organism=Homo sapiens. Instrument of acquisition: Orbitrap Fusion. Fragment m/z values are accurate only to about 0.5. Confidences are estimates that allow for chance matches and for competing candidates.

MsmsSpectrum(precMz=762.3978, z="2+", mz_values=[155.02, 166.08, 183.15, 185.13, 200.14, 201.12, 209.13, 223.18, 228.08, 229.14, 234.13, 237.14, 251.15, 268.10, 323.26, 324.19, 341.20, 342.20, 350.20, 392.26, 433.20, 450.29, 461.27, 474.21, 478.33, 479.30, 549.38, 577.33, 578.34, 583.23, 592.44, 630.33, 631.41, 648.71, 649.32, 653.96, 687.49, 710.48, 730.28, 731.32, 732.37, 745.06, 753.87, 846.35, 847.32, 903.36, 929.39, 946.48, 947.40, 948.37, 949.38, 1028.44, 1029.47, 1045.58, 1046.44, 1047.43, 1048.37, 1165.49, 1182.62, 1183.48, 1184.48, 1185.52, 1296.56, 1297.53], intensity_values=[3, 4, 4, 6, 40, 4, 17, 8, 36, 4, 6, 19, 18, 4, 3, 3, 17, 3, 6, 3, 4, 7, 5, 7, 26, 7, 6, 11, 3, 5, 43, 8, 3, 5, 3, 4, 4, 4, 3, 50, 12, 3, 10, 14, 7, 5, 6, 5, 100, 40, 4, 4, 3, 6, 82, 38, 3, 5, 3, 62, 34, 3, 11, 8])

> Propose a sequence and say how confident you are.
NLLHVTDTGVGMTR[+10.0083] 99%

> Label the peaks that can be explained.
185.13 -> y1; 200.14 -> a2; 228.08 -> b2; 268.10 -> y2-H2O; 323.26 -> b3-H2O; 341.20 -> b3; 450.29 -> a4; 461.27 -> b4-NH3; 474.21 -> y4; 478.33 -> b4; 479.30 -> b4+i; 549.38 -> a5; 577.33 -> b5; 578.34 -> b5+i; 592.44 -> y11²⁺; 630.33 -> y6; 631.41 -> y6+i; 731.32 -> y7; 732.37 -> y7+i; 846.35 -> y8; 847.32 -> y8+i; 929.39 -> y9-H2O; 947.40 -> y9; 948.37 -> y9+i; 1028.44 -> y10-H2O; 1046.44 -> y10; 1047.43 -> y10+i; 1165.49 -> y11-H2O; 1183.48 -> y11; 1184.48 -> y11+i; 1296.56 -> y12; 1297.53 -> y12+i

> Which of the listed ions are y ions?
y1, y4, y6, y7, y8, y9, y10, y11 and y12.